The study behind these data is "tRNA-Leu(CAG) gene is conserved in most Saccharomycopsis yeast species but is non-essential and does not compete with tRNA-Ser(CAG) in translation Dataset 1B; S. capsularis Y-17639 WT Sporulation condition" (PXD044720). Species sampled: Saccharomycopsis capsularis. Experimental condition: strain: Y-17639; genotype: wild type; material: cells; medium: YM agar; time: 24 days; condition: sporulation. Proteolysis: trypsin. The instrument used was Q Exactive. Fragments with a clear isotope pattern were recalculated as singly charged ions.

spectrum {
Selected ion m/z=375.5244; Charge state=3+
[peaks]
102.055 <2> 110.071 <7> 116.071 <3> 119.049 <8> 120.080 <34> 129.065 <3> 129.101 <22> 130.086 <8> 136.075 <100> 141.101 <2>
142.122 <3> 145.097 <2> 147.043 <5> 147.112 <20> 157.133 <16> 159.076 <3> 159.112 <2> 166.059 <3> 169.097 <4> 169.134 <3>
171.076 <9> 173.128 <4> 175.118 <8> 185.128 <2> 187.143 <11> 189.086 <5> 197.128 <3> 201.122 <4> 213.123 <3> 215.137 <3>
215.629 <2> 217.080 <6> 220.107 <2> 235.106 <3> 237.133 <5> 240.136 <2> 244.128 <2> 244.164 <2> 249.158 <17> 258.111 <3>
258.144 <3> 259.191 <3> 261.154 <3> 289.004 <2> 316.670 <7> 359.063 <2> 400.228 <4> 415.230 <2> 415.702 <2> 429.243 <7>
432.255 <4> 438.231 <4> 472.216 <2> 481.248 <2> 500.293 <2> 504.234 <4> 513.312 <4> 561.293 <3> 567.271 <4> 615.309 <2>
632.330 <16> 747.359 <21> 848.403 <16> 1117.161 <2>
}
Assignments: 136.075 -> Imm-Y | 129.101 -> y1-H2O | 747.359 -> y6 | 147.112 -> y1 | 249.158 -> a2 | 848.403 -> y7 | 632.330 -> y5 | 187.143 -> internal-LT-CO | 130.086 -> y1-NH3 | 316.670 -> y5^2 | 217.080 -> internal-TD | 189.086 -> internal-TD-CO | 432.255 -> y3 | 561.293 -> y4 | 258.144 -> y2-H2O | 215.137 -> internal-LT | 197.128 -> internal-LT-H2O | 415.702 -> y7-H2O^2 | 615.309 -> y5-NH3 | 102.055 -> Imm-E | 481.248 -> y8^2 | 415.230 -> y3-NH3
Match: YLTDAEREK (confident, 99%)
Elemental formula: C48H77N13O18 | Precursor error: +0.4 ppm | Matched intensity: 59% | Backbone bonds with an ion: 7 of 8 | From protein: Cyclin-dependent kinases regulatory subunit (DASC09_017630, A0AAV5QJW8) | Location: 7-15